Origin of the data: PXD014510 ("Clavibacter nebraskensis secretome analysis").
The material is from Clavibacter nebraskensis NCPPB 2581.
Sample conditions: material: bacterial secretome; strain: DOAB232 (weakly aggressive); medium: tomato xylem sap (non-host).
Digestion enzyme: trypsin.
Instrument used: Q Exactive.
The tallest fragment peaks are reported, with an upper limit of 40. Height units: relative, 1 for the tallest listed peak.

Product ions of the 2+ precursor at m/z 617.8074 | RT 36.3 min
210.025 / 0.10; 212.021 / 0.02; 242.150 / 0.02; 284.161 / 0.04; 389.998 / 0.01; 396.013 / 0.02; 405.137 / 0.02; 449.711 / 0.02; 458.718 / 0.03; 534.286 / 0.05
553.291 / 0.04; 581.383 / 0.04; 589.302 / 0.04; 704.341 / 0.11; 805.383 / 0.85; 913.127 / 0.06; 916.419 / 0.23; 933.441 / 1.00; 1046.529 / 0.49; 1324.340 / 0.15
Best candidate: STLQTDEWVR [firm, 99%]
Modified residues: none | Theoretical neutral mass: 1233.5990 Da | From protein: Conserved membrane protein (CMN_02285, A0AAI9EL71) | Residues: 211-220 | Stretches of unproven order: S1-T2, E7-R10
Fragment ions: int. LQ (242.150); b3-H2O+ (284.161); y7-NH3++ (458.718); y4+ (589.302); y5+ (704.341); y6+ (805.383); y7-NH3+ (916.419); y7+ (933.441); y8+ (1046.529)